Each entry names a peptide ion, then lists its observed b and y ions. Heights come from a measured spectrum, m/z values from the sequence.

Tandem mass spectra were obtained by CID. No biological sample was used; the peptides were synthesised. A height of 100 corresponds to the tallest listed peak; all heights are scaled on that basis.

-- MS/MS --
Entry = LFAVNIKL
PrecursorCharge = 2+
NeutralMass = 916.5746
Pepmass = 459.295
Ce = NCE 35
#Mass|Int.|assignment
132.1019|1|y1+
260.1969|4|y2+
261.1598|36|b2+
332.1969|7|b3+
373.2809|4|y3+
393.7473|6|b7++
402.7525|7|y7++
431.2653|7|b4+
487.3239|9|y4+
545.3082|2|b5+
586.3923|13|y5+
657.4294|100|y6+
658.3923|37|b6+
786.4872|8|b7+
804.4978|7|y7+

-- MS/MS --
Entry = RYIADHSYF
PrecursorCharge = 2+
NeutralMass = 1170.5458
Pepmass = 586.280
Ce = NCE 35
#Mass|Int.|assignment
252.6501|3|b4++
277.1239|5|y4++
329.1496|22|y2+
334.6374|4|y5++
370.1559|5|y6++
378.6930|34|b6++
416.1816|4|y3+
422.2090|88|b7++
433.2558|5|b3+
504.2929|100|b4+
508.2296|4|y8++
553.2405|14|y4+
619.3198|32|b5+
668.2675|3|y5+
739.3046|5|y6+
756.3787|38|b6+
843.4108|38|b7+
1006.4741|3|b8+
1015.4520|3|y8+

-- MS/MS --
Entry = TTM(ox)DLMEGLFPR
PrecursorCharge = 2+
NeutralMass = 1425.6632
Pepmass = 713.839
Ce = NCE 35
#Mass|Int.|assignment
272.1717|60|y2+
350.1380|1|b3+
359.6978|3|y6++
419.2401|100|y3+
425.2180|1|y7++
465.1650|12|b4+
481.7600|1|y8++
532.3242|14|y4+
539.2735|9|y9++
578.2490|26|b5+
589.3456|60|y5+
612.7912|61|y10++
663.3151|12|y11++
718.3882|34|y6+
838.3321|25|b7+
849.4287|64|y7+
895.3536|6|b8+
962.5128|13|y8+
1008.4376|73|b9+
1077.5398|22|y9+
1155.5061|64|b10+
1224.5752|13|y10+
1252.5588|4|b11+

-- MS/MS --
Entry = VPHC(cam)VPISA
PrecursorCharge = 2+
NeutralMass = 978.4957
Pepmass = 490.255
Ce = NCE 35
#Mass|Int.|assignment
177.0870|40|y2+
290.1711|1|y3+
334.1874|2|b3+
345.6732|5|b6++
387.2238|54|y4+
402.2153|16|b7++
440.7209|1|y8++
445.7313|97|b8++
593.2864|52|b5+
690.3392|3|b6+
803.4233|100|b7+
890.4553|4|b8+